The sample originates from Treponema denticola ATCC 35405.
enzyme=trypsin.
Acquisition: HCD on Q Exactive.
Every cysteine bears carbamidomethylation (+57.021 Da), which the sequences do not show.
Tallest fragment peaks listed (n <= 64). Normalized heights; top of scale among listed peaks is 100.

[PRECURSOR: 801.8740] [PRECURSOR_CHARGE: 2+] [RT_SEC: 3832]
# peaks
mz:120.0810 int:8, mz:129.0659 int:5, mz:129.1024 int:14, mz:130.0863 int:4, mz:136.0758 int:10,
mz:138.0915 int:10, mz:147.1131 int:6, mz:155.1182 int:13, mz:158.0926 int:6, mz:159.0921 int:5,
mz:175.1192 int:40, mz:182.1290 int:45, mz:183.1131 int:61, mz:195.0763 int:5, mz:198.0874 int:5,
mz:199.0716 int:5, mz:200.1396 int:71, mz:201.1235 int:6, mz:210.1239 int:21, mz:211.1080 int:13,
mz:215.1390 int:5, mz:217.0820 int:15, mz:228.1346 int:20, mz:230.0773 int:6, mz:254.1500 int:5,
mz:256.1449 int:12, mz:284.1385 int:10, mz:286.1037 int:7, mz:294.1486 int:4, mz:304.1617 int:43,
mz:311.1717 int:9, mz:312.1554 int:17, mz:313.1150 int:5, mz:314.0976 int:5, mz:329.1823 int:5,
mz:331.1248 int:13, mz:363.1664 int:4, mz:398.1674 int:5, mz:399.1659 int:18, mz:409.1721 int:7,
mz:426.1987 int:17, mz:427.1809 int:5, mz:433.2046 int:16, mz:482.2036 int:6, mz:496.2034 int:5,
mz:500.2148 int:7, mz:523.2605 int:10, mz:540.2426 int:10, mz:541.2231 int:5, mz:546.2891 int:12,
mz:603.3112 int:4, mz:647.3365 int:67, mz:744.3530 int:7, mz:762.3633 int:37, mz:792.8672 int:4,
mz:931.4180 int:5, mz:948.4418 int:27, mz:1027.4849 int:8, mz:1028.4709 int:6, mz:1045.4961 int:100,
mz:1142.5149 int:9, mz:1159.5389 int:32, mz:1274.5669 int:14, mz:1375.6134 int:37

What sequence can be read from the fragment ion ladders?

Converting the precursor at m/z 801.8740 (2+) to neutral mass gives 1601.733 Da.

y series, read from the C-terminus, beginning at water plus a proton (19.018):
y1 175.1192: +156.1014 = R
y2 304.1617: +129.0425 = E
y3 433.2046: +129.0429 = E
y4 546.2891: +113.0845 = L/I
y5 647.3365: +101.0474 = T
y6 762.3633: +115.0268 = D
y7 948.4418: +186.0785 = W
y8 1045.4961: +97.0543 = P
y9 1159.5389: +114.0428 = N
y10 1274.5669: +115.0280 = D
y11 1375.6134: +101.0465 = T
Last y ion to whole peptide (MH+): 227.13 = a gap that fits A + R, or L/I + N, or Q + V (order open)

b series, N-terminal residue first, counted from a proton (1.007):
b2 228.1346: +227.1273 = a gap that fits A + R, or L/I + N, or Q + V (order open)
b3 329.1823: +101.0477 = T

Partial sequence: (227.1273 Da)TDNPWDTLEER. I and L are not distinguished.

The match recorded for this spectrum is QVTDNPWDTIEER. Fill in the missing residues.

The gap of 227.1273 is QV, calculated 227.127.
The whole peptide comes to 1601.732 Da, against 1601.733 measured.

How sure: very strong, 99%
Fragment assignments: 158.0926 -> y1-NH3, 159.0921 -> imm W, 175.1192 -> y1, 183.1131 -> int VT-H2O, 199.0716 -> int TD-H2O, 200.1396 -> a2, 201.1235 -> int VT, 210.1239 -> b2-H2O, 211.1080 -> b2-NH3, 215.1390 -> int TI, 217.0820 -> int TD, 228.1346 -> b2, 230.0773 -> int DN, 256.1449 -> int PW-CO, 284.1385 -> int PW, 304.1617 -> y2, 311.1717 -> b3-H2O, 312.1554 -> b3-NH3, 313.1150 -> int TDN-H2O, 329.1823 -> b3, 331.1248 -> int TDN, 399.1659 -> int PWD, 426.1987 -> b4-H2O, 427.1809 -> b4-NH3, 433.2046 -> y3, 500.2148 -> int PWDT, 540.2426 -> b5-H2O, 541.2231 -> b5-NH3, 546.2891 -> y4, 647.3365 -> y5, 744.3530 -> y6-H2O, 762.3633 -> y6, 792.8672 -> precursor-H2O++, 931.4180 -> y7-NH3, 948.4418 -> y7, 1027.4849 -> y8-H2O, 1028.4709 -> y8-NH3, 1045.4961 -> y8, 1142.5149 -> y9-NH3, 1159.5389 -> y9, 1274.5669 -> y10, 1375.6134 -> y11